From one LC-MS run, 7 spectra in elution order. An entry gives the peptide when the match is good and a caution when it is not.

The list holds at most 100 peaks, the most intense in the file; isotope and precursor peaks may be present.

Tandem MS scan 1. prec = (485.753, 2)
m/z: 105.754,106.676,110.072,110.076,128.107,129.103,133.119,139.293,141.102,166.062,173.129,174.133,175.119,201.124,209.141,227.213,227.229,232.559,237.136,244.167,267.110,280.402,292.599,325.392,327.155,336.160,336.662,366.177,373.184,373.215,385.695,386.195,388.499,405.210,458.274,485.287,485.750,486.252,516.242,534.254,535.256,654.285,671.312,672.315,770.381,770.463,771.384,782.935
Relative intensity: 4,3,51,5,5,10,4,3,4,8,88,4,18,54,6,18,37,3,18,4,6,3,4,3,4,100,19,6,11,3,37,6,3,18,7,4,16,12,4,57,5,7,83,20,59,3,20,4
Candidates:
#1 SIVHETER (probable, 90%)
Bond coverage: 5 of 7
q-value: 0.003
Residues whose order the peaks leave open: S1-I2, T6-E7
Explained peaks: Imm-H at 110.072, a2 at 173.129, a2 13C at 174.133, y1 at 175.119, b2 at 201.124, int VH-28 at 209.141, int VH at 237.136, int HE at 267.110, y5-18(2+) at 327.155, y5(2+) at 336.160, y5(2+) 13C at 336.662, int VHE at 366.177, y6(2+) at 385.695, y6(2+) 13C at 386.195, y3 at 405.210, prec(2+) at 485.750, prec(2+) 13C at 486.252, y4-18 at 516.242, y4 at 534.254, y4 13C at 535.256, y5-17 at 654.285, y5 at 671.312, y5 13C at 672.315, y6 at 770.381, y6 13C at 771.384

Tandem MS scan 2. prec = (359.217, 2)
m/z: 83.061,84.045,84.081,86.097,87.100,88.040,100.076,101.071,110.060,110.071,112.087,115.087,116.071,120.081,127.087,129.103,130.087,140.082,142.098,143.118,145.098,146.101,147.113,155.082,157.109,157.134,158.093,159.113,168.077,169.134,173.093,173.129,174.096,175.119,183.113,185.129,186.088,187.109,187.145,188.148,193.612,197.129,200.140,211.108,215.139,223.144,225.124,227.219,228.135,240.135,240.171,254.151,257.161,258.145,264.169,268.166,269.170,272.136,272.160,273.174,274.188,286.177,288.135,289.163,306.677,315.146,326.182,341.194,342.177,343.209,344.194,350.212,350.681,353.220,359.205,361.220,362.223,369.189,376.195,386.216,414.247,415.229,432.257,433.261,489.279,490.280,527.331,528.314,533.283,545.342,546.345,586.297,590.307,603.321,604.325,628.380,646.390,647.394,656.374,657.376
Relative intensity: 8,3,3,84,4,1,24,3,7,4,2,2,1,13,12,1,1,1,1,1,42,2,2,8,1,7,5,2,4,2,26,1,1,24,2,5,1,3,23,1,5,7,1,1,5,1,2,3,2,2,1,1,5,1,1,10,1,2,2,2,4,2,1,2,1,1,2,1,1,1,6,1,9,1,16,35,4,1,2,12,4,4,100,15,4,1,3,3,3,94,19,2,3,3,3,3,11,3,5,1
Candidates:
#1 ATLASVR (probable, 95%)
Bond coverage: 6 of 6
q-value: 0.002
Residues whose order the peaks leave open: none
Explained peaks: Imm-L/I at 86.097, Imm-L/I 13C at 87.100, Imm-R-17 at 112.087, a2 at 145.098, a2 13C at 146.101, b2-18 at 155.082, y1-18 at 157.109, int LA-28 at 157.134, y1-17 at 158.093, int SV-28 at 159.113, b2 at 173.093, b2 13C at 174.096, y1 at 175.119, int LA at 185.129, int SV at 187.109, int TL-28 at 187.145, int TL-28 13C at 188.148, int TL-18 at 197.129, int TL at 215.139, int ASV-18 at 240.135, int LAS-18 at 254.151, y2-17 at 257.161, int ASV at 258.145, y5-18(2+) at 264.169, b3-18 at 268.166, b3-18 13C at 269.170, int LAS at 272.160, y5(2+) at 273.174, y2 at 274.188, b3 at 286.177, y3-18 at 343.209, y3-17 at 344.194, prec-18(2+) at 350.212, y3 at 361.220, y3 13C at 362.223, y4-18 at 414.247, y4-17 at 415.229, y4 at 432.257, y4 13C at 433.261, y5-18 at 527.331, y5-17 at 528.314, y5 at 545.342, y5 13C at 546.345, y6-18 at 628.380, y6 at 646.390, y6 13C at 647.394
Likely also present: AGGFPNR, charge 2, m/z 359.69; its peaks: b3 at 186.088, y2 at 289.163, y3 at 386.216, y4 at 533.283, y5 at 590.307

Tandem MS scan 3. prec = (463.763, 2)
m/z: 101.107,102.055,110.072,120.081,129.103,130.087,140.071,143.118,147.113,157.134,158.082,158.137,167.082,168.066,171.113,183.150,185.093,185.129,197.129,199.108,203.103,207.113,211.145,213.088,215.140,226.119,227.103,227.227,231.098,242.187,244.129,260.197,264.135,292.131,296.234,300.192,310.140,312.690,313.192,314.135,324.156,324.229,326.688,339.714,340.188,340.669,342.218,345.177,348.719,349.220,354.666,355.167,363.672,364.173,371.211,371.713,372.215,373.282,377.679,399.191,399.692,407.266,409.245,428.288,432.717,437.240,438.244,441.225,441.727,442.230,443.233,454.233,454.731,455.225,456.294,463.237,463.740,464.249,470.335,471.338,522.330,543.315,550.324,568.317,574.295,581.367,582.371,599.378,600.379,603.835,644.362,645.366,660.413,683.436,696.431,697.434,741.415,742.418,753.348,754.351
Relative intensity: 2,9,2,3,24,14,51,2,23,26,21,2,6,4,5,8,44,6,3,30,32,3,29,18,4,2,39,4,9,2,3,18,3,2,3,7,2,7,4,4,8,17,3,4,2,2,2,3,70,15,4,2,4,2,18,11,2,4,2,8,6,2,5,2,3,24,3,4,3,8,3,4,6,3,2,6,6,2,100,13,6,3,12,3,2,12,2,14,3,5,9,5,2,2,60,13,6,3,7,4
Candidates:
#1 ETPEPLIK (confident, 99%)
Bond coverage: 6 of 7
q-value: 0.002
Residues whose order the peaks leave open: E1-T2
Explained peaks: Imm-K at 101.107, a1 at 102.055, y1-18 at 129.103, y1-17 at 130.087, y1 at 147.113, int TP-28 at 171.113, int PL-28 at 183.150, int TP at 199.108, a2 at 203.103, int PL at 211.145, b2-18 at 213.088, int PE at 227.103, b2 at 231.098, y2-18 at 242.187, y2 at 260.197, y5(2+) at 300.192, b3-18 at 310.140, int PEP at 324.156, int PLI at 324.229, y6-18(2+) at 339.714, int EPL at 340.188, y6(2+) at 348.719, y6(2+) 13C at 349.220, y3 at 373.282, int PEPL at 437.240, int PEPL 13C at 438.244, y4 at 470.335, y4 13C at 471.338, int PEPLI at 550.324, y5-18 at 581.367, y5-18 13C at 582.371, y5 at 599.378, y5 13C at 600.379, y6 at 696.431, y6 13C at 697.434

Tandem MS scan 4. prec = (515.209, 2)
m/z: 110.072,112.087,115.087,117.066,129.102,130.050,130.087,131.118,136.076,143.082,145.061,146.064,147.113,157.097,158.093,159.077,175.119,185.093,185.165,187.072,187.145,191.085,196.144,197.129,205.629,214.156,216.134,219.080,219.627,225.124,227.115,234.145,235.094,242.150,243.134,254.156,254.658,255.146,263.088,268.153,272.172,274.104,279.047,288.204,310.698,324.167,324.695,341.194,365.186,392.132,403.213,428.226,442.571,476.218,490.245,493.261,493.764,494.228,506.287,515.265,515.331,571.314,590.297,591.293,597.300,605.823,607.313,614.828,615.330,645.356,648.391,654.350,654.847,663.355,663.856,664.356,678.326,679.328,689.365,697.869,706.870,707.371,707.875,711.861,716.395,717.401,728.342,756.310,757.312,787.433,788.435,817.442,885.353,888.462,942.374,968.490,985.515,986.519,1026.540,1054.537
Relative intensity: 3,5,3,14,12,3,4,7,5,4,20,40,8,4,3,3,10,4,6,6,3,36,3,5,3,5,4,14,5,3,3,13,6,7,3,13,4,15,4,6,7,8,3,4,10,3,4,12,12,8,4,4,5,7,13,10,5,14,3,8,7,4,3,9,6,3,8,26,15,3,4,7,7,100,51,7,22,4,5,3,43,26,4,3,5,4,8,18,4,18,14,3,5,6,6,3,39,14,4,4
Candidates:
#1 SGEC[+45.9877]IEMSK (probable, 90%)
Explained peaks: a2 at 117.066, y1-18 at 129.102, y1-17 at 130.087, b2 at 145.061, y1 at 147.113, y2-18 at 216.134, y2 at 234.145, b3 at 274.104, y3 at 365.186, y4-18 at 476.218, y4 at 494.228, y5 at 607.313, y6 at 756.310, y6 13C at 757.312, y7 at 885.353, y8 at 942.374

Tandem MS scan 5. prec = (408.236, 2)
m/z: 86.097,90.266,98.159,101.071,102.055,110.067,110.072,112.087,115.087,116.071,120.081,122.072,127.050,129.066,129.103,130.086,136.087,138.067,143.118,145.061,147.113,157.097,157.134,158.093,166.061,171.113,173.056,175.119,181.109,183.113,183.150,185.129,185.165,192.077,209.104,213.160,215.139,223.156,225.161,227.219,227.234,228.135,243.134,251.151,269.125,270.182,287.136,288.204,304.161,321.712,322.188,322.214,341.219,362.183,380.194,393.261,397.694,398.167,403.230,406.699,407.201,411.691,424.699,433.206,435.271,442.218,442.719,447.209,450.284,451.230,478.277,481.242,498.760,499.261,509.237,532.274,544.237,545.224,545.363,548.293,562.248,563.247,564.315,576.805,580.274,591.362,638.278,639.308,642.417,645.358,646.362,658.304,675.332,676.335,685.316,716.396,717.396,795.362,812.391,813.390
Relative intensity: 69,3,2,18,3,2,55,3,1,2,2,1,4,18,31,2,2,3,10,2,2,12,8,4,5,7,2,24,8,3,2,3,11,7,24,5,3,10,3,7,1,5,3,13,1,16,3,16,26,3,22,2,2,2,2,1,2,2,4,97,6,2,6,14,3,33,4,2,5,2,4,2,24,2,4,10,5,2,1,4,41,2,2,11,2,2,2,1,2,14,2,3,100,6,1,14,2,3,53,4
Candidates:
#1 VAIEDLR (probable, 85%)
Bond coverage: 6 of 6
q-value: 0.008
Residues whose order the peaks leave open: none
Explained peaks: Imm-L/I at 86.097, Imm-E at 102.055, Imm-R-17 at 112.087, a2 at 143.118, y1-17 at 158.093, b2 at 171.113, y1 at 175.119, y2 at 288.204, y3 at 403.230, y4 at 532.274, y5 at 645.358, y5 13C at 646.362, y6 at 716.396, y6 13C at 717.396
Likely also present: AGVLAHLEEER, charge 3, m/z 408.55; its peaks: b2 at 129.066, b3 at 228.135, y2 at 304.161, b4 at 341.219, y3 at 433.206, y4 at 562.248, y5 at 675.332, y6 at 812.391

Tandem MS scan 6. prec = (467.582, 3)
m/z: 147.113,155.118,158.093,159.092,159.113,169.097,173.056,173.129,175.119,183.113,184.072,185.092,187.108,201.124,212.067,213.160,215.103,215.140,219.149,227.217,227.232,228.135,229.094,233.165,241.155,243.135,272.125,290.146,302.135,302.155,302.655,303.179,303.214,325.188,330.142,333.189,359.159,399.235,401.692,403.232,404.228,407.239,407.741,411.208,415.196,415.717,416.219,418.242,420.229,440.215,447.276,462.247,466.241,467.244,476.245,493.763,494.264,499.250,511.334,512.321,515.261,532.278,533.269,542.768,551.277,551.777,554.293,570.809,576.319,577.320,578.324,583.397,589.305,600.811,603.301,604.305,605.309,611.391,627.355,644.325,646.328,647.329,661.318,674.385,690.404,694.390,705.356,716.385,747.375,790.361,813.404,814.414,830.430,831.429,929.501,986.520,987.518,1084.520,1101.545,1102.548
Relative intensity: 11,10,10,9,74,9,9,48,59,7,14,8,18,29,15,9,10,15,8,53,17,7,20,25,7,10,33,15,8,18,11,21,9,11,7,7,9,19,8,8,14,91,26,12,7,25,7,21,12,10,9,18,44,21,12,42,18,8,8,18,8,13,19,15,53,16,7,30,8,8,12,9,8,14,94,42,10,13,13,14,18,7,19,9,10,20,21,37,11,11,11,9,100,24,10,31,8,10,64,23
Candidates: no reliable match

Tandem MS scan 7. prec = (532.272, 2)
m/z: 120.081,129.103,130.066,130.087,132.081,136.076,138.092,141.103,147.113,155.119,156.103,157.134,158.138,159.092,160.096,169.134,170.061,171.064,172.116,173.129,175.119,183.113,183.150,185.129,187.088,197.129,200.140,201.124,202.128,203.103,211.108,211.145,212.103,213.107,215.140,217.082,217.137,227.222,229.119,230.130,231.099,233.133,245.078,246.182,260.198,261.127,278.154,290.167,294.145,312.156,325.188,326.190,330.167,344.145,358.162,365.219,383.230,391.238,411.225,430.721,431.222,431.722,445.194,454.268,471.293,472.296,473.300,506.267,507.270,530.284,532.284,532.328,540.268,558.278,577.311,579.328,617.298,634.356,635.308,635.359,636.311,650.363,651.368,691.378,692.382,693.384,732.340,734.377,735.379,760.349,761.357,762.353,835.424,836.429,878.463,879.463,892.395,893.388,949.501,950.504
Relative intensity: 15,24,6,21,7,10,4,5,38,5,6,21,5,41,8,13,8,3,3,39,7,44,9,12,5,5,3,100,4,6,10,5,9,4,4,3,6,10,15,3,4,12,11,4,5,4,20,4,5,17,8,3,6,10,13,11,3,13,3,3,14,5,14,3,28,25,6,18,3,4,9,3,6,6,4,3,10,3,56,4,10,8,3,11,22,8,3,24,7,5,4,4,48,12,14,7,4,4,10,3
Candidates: no peptide assigned

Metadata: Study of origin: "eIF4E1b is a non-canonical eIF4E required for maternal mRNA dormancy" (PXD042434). The sample derives from Danio rerio. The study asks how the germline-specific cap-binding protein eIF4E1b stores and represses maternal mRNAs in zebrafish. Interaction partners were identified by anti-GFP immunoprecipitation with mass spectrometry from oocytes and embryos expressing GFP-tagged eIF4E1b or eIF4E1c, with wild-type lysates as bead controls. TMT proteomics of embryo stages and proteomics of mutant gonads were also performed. The protein sample was treated with trypsin for digestion. Fragmentation type: HCD.